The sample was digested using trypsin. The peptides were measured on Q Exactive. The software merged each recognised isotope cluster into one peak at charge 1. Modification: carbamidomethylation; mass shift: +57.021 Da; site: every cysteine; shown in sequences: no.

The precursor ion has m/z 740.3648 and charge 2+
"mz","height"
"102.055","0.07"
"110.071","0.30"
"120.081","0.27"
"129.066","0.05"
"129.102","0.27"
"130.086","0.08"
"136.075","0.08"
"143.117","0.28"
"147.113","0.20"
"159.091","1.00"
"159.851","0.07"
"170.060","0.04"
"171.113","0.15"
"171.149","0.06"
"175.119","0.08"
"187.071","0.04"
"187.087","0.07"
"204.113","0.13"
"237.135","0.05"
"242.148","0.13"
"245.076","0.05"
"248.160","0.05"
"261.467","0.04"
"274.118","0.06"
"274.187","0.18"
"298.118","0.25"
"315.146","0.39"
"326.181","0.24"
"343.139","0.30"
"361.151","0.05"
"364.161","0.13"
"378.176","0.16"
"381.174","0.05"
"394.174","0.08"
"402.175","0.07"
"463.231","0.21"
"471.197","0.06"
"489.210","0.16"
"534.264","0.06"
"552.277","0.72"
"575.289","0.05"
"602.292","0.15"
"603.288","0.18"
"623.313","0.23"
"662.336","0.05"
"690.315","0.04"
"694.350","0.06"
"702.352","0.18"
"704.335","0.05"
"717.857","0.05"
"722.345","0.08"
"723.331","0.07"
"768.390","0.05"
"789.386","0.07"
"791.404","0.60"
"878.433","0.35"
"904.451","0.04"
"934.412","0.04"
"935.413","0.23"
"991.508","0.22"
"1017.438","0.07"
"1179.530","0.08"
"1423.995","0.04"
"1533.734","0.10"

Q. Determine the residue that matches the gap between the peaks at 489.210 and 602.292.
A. That is a gap of 113.082, so it matches leucine or isoleucine (L/I) (residue mass 113.084).

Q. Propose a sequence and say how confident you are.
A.
1. SSWQLSPAAPEHVA	very strong

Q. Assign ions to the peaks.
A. 159.09 = immonium W, 552.28 = y5, 791.40 = y8, 315.15 = internal-WQ, 878.43 = y9, 343.14 = b3-H2O, 110.07 = immonium H, 326.18 = y3, 623.31 = y6, 991.51 = y10, 463.23 = internal-PEHV, 603.29 = internal-PAAPEH, 489.21 = b4, 171.11 = y2-H2O, 602.29 = b5, 364.16 = internal-PEH, 242.15 = internal-QL, 402.18 = internal-SWQ, 102.06 = immonium E, 694.35 = y7, 534.26 = y5-H2O, 471.20 = b4-H2O, 274.12 = internal-SW, 237.14 = internal-HV, 361.15 = b3